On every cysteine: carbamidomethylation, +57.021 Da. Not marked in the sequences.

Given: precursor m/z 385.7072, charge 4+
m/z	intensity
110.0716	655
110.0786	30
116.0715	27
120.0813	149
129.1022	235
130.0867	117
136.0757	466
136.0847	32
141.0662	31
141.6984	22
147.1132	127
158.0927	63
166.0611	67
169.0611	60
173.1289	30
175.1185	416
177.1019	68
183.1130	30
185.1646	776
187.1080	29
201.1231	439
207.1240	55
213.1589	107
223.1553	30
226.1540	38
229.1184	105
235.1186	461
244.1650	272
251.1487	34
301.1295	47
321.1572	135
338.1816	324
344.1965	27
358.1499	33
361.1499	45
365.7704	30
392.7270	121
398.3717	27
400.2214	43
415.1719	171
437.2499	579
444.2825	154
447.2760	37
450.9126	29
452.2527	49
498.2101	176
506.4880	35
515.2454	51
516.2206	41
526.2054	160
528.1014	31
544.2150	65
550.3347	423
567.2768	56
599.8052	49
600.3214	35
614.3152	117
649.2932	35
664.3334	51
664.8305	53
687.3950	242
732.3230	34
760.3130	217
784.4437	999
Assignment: LVEGGYHPHIVYR (very high)
Formula: C72H106N20O18; Calculated mass: 1538.7994 Da; Bonds covered: 8 of 12; Species: Homo sapiens; Measured neutral mass: 1538.800 Da; Residues the ladder does not order: L1-V2, G4-H7
Fragment annotation: 110.0716 -> immonium H, 136.0757 -> immonium Y, 158.0927 -> y1-NH3, 175.1185 -> y1, 185.1646 -> a2, 201.1231 -> int. VE-CO, 207.1240 -> int. HP-CO, 213.1589 -> b2, 223.1553 -> int. HI-CO, 229.1184 -> int. VE, 235.1186 -> int. HP, 251.1487 -> int. HI, 301.1295 -> int. YH, 321.1572 -> y2-NH3, 338.1816 -> y2, 344.1965 -> y5++, 358.1499 -> int. GYH, 392.7270 -> y6++, 415.1719 -> int. GGYH, 437.2499 -> y3, 550.3347 -> y4, 599.8052 -> y10++, 664.3334 -> y11++, 664.8305 -> y11++ isotope, 687.3950 -> y5, 784.4437 -> y6

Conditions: Sample origin: Homo sapiens. The method of fragmentation was HCD.